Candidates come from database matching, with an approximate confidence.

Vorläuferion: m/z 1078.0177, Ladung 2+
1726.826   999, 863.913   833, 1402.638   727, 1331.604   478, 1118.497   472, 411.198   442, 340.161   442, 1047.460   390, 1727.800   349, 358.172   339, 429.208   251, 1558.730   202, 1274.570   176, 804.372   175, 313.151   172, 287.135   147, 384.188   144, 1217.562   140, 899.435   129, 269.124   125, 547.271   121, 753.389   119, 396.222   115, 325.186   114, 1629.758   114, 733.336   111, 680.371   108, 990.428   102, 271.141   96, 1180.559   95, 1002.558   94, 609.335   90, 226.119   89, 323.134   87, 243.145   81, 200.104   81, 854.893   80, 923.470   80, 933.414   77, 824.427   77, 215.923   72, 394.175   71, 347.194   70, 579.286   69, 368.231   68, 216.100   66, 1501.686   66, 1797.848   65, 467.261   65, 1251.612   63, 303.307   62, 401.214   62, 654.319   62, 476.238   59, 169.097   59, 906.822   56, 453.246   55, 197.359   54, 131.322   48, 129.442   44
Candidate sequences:
1. SAGAAAPAGVAGGVAGGEAGEAEAEK: 0.99
Share of listed intensity explained: 80%
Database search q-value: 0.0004
Neutral mass: 2154.021 Da
Order not shown by the fragments: S1-G3, G20-E21, A24-K26
Identified fragments:
- int AP, 169.10
- int AGA, 200.10
- b3, 216.10
- int PAG, 226.12
- b4-H2O, 269.12
- int AGAA, 271.14
- b4, 287.14
- int PAGV, 325.19
- b5-H2O, 340.16
- y3, 347.19
- b5, 358.17
- int PAGVA, 396.22
- a6, 401.21
- b6-H2O, 411.20
- b6, 429.21
- int PAGVAG, 453.25
- y4, 476.24
- y5, 547.27
- b8-H2O, 579.29
- b9, 654.32
- y7, 733.34
- b10, 753.39
- y8, 804.37
- b11, 824.43
- y20++, 863.91
- y21++, 899.44
- y9, 933.41
- y10, 990.43
- y11, 1047.46
- y12, 1118.50
- y13, 1217.56
- y14, 1274.57
- y15, 1331.60
- y16, 1402.64
- y18, 1558.73
- y19, 1629.76
- y20, 1726.83
- y21, 1797.85

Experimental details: The enzyme used for digestion was trypsin. Fragmentation was done with HCD.